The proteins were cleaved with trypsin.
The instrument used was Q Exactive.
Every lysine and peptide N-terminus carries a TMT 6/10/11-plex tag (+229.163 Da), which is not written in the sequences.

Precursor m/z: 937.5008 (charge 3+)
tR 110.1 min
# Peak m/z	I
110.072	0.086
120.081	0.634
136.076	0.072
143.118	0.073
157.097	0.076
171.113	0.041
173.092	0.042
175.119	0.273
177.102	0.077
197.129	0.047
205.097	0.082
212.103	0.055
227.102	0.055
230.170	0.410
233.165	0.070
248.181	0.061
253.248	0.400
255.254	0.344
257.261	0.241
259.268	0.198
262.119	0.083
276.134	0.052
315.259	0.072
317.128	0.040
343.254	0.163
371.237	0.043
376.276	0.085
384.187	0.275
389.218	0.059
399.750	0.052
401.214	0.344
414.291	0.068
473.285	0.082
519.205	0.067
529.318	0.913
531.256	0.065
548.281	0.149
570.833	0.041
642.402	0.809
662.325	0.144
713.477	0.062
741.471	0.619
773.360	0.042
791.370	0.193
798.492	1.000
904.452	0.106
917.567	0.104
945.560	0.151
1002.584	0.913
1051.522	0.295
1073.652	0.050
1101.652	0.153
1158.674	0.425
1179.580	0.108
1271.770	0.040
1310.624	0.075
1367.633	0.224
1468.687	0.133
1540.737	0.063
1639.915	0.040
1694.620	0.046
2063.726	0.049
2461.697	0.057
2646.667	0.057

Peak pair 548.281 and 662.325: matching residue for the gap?
Gap of 114.044 observed, consistent with residue mass 114.043 for asparagine (N).

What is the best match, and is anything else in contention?
LADLVGFGVGIATGMQFIENFPER (very high, 99%)

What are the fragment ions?
120.081 immonium F, 143.118 GI-CO internal, 157.097 VG internal, 171.113 GI internal, 173.092 AT internal, 175.119 y1, 177.102 GF-CO internal, 205.097 GF internal, 227.102 PE internal, 230.170 whole tag, 262.119 NF internal, 276.134 QF internal, 315.259 a1, 317.128 GMQ internal, 343.254 b1, 384.187 y3-NH3, 389.218 QFI internal, 401.214 y3, 414.291 b2, 529.318 b3, 531.256 y4-NH3, 548.281 y4, 642.402 b4, 662.325 y5, 713.477 a5, 741.471 b5, 773.360 y6-H2O, 791.370 y6, 798.492 b6, 904.452 y7, 917.567 a7, 945.560 b7, 1002.584 b8, 1051.522 y8, 1073.652 a9, 1101.652 b9, 1158.674 b10, 1179.580 y9, 1310.624 y10, 1367.633 y11, 1468.687 y12

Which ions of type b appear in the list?
b1, b2, b3, b4, b5, b6, b7, b8, b9 and b10.

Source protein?
Peroxisomal fatty acid beta-oxidation multifunctional protein mfp2 (KIW84_014301, A0A9D5GZ09, Pisum sativum), residues 535 to 558.

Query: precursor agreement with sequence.
Calculated m/z: 937.4965; error: +4.6 ppm.

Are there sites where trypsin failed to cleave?
None were missed.